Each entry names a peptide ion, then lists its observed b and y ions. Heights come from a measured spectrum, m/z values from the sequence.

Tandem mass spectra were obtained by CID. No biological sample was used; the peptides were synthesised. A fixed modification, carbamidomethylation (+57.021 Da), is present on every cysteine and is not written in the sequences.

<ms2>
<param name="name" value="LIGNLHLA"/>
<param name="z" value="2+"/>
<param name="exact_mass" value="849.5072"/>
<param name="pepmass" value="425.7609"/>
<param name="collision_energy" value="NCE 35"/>
<mz>227.175 284.197 340.198 369.219 381.237 398.240 453.282 567.325 624.346 648.383 737.430</mz>
<intensity>290 20 30 20 50 20 20 20 1000 10 40</intensity>
<assignment>"b2" "b3" "y3" "y7++" "b7++" "b4" "y4" "y5" "y6" "b6" "y7"</assignment>
</ms2>

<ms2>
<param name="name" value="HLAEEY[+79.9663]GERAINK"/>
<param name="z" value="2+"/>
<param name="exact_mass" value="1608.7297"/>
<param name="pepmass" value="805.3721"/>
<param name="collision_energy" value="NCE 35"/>
<mz>251.150 261.156 322.187 412.155 440.665 445.277 451.230 505.187 580.273 583.237 601.378 618.756 644.782 675.298 680.301 730.421 732.319 736.843 787.442 823.302 880.324 1009.366 1030.472 1159.514 1165.467 1236.505 1288.557 1349.589 1359.594 1463.631</mz>
<intensity>90 20 20 10 10 40 50 20 40 30 70 100 20 100 60 90 260 50 1000 40 20 50 40 50 40 20 30 100 180 20</intensity>
<assignment>"b2" "y2" "b3" "b6++" "b7++" "y4" "b4" "b8++" "b5" "b9++" "y5" "b10++" "y10++" "b11++" "y11++" "y6" "b12++" "y12++" "y7" "b6" "b7" "b8" "y8" "y9" "b9" "b10" "y10" "b11" "y11" "b12"</assignment>
</ms2>

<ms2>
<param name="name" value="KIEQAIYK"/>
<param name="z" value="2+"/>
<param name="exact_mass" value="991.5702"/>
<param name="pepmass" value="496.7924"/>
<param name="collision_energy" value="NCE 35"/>
<mz>147.113 242.186 250.147 285.666 310.176 311.682 342.208 371.229 423.260 423.740 432.745 570.325 622.356 683.409 751.398 846.472 864.483</mz>
<intensity>70 80 10 10 450 80 20 80 210 30 50 40 220 300 960 300 1000</intensity>
<assignment>"y1" "b2" "b4++" "b5++" "y2" "y5++" "b6++" "b3" "y3" "b7++" "y7++" "b5" "y5" "b6" "y6" "b7" "y7"</assignment>
</ms2>

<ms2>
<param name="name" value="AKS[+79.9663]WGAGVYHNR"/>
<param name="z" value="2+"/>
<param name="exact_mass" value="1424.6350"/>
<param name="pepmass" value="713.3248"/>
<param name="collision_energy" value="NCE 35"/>
<mz>200.139 289.162 341.141 367.138 369.652 373.191 408.709 426.221 437.220 500.718 530.260 569.247 589.284 610.238 613.759 626.269 677.806 681.276 688.353 738.297 745.374 816.411 837.365 873.433 1000.429 1059.512 1137.488 1226.510 1251.531</mz>
<intensity>10 90 20 60 30 20 60 160 60 40 380 100 580 120 560 40 150 480 180 10 250 120 80 370 20 1000 80 50 30</intensity>
<assignment>"b2" "y2" "b6++" "b3" "b7++" "y6++" "y7++" "y3" "y8++" "b9++" "y9++" "b10++" "y4" "b5" "y10++" "b11++" "y11++" "b6" "y5" "b7" "y6" "y7" "b8" "y8" "b9" "y9" "b10" "y10" "b11"</assignment>
</ms2>

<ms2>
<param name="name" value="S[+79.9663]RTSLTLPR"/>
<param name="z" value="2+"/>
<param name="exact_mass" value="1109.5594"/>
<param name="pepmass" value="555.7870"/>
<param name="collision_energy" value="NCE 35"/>
<mz>175.119 243.655 272.172 324.107 363.663 385.256 394.237 420.205 425.154 472.288 486.303 512.186 599.388 625.271 686.420 726.318 787.467 839.402 936.455</mz>
<intensity>50 60 250 80 10 120 20 20 50 1000 120 70 110 30 80 40 180 170 20</intensity>
<assignment>"y1" "y4++" "y2" "b2" "b6++" "y3" "y7++" "b7++" "b3" "y8++" "y4" "b4" "y5" "b5" "y6" "b6" "y7" "b7" "b8"</assignment>
</ms2>

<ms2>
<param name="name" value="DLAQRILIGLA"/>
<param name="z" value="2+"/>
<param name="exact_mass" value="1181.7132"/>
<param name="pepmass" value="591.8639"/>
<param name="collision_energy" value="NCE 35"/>
<mz>203.139 260.160 300.155 373.245 462.287 477.808 486.329 490.798 534.350 547.340 584.315 697.399 755.514 810.483 883.572 923.567 954.609 980.589</mz>
<intensity>30 150 10 160 60 50 50 470 30 1000 20 60 30 330 30 690 10 190</intensity>
<assignment>"y2" "y3" "b3" "y4" "b8++" "y9++" "y5" "b9++" "y10++" "b10++" "b5" "b6" "y7" "b7" "y8" "b8" "y9" "b9"</assignment>
</ms2>

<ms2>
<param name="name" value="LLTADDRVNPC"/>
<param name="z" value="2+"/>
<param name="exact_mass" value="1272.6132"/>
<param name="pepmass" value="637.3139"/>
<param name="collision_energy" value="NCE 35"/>
<mz>227.175 276.101 328.223 390.144 489.213 499.767 514.287 524.230 548.293 580.772 629.314 645.314 760.341 785.415 875.368 884.484 946.405 998.527 1047.452</mz>
<intensity>30 690 30 100 10 30 30 100 70 30 170 20 40 30 150 160 60 1000 180</intensity>
<assignment>"b2" "y2" "b3" "y3" "y4" "b9++" "b5" "y9++" "b10++" "y10++" "b6" "y5" "y6" "b7" "y7" "b8" "y8" "b9" "y9"</assignment>
</ms2>

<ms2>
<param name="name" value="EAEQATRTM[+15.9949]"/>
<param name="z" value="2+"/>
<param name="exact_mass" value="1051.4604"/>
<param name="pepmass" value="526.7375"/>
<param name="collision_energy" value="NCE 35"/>
<mz>166.053 201.087 267.101 330.130 362.176 423.202 426.698 444.215 458.188 462.216 595.287 630.273 723.345 786.374 852.388 887.422</mz>
<intensity>261 22 891 65 109 804 370 261 109 370 1000 130 174 609 65 261</intensity>
<assignment>"y1" "b2" "y2" "b3" "y6++" "y3" "y7++" "b8++" "b4" "y8++" "y5" "b6" "y6" "b7" "y7" "b8"</assignment>
</ms2>